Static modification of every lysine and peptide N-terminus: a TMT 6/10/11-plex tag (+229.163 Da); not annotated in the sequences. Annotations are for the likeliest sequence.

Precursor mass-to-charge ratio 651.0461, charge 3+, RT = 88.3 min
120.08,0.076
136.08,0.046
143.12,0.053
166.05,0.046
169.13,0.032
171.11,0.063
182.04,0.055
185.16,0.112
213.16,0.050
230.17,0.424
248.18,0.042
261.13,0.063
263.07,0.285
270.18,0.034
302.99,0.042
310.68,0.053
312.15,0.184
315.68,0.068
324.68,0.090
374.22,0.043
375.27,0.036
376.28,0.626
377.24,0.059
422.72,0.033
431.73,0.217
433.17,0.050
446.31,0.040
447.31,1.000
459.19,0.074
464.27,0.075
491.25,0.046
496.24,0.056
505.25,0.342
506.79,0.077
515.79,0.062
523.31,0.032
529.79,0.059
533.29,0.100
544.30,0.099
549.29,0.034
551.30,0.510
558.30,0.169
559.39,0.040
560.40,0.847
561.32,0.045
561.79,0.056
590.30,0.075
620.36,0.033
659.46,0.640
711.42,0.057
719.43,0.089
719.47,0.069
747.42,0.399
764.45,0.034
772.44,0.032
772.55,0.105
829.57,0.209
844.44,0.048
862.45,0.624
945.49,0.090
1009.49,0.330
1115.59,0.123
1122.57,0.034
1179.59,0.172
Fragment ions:
mz,ion
376.28,y1
447.31,y2
560.40,y3
659.46,y4
772.55,y5
829.57,y6
377.24,b1
464.27,b2
551.30,b3
747.42,b5
862.45,b6
1009.49,b7
1122.57,b8
1179.59,b9
533.29,b3-18
844.44,b6-18
945.49,b7-64
1115.59,b9-64
523.31,a3
719.43,a5
143.12,internal LG-28
171.11,internal LG
185.16,internal IV-28
213.16,internal IV
261.13,internal M[Oxidation]L
263.07,internal DM[Oxidation]
270.18,internal GIV
312.15,internal PVD
433.17,internal DM[Oxidation]LG
459.19,internal PVDM[Oxidation]
120.08,immonium F
230.17,whole tag
Candidate: FSSPVDM[Oxidation]LGIVLAK
Confidence: near certain
Also possible: -
Formula: C84[13C]8H153N17[15N]2O24S; Mass error: -5.2 ppm; Backbone bonds with an ion: 12 of 13; Protein match: Nebulin (NEB, F6U1P4); Residues: 3568-3581; Protein's organism: Equus caballus; Order taken from the database: P4-V5

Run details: Biological source: Equus caballus. The sample: strain: Warmblood; material: gluteus medius muscle; mixed groups: myofibrillar myopathy and control horses in one TMT10 set; extract: RIPA buffer protein extract, tryptic peptides. The proteins underwent trypsin digestion. These spectra were measured on Q Exactive HF.